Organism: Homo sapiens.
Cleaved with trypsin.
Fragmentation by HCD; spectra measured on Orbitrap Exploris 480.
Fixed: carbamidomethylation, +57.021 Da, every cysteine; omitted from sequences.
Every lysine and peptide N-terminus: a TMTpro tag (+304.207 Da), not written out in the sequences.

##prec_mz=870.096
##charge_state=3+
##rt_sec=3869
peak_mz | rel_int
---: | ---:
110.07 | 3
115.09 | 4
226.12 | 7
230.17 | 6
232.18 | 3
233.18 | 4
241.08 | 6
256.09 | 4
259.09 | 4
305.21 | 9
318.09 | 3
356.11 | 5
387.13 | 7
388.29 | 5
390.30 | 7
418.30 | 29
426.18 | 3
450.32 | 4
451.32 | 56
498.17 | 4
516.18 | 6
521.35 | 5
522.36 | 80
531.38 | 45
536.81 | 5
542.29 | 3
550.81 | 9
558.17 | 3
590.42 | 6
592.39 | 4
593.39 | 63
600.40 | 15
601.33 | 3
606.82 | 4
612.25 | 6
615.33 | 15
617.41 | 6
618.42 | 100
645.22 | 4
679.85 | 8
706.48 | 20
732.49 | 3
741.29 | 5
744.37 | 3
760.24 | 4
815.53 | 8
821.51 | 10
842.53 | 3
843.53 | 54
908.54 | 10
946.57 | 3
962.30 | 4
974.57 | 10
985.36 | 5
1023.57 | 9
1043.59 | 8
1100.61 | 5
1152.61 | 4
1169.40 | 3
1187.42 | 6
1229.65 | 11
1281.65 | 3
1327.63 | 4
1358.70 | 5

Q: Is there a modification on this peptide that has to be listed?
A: Yes, specifically phosphorylation on S7.

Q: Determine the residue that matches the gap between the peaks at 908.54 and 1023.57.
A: The peaks are 115.03 apart, matching aspartate (D) with residue mass 115.03.

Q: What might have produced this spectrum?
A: LLSPQMS[Phospho]GEEEDSDLAAK (very strong, 99%)

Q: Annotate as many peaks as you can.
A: 451.32 (y1); 522.36 (y2); 593.39 (y3); 706.48 (y4); 821.51 (y5); 908.54 (y6); 1023.57 (y7); 1152.61 (y8); 1281.65 (y9); 418.30 (b1); 531.38 (b2); 618.42 (b3); 843.53 (b5); 974.57 (b6); 1327.63 (b9); 600.40 (b3-H2O); 1043.59 (b7-H3PO4); 1100.61 (b8-H3PO4); 1229.65 (b9-H3PO4); 1358.70 (b10-H3PO4); 390.30 (a1); 590.42 (a3); 815.53 (a5); 946.57 (a6); 226.12 (int PQ); 241.08 (int EE-H2O); 259.09 (int EE); 318.09 (int DSD); 305.21 (intact tag)

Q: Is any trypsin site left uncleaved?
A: No, none.

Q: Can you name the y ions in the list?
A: y1, y2, y3, y4, y5, y6, y7, y8 and y9.

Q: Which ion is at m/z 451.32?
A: The identity of the m/z 451.32 peak is y1: the last residue (K), charge 1+.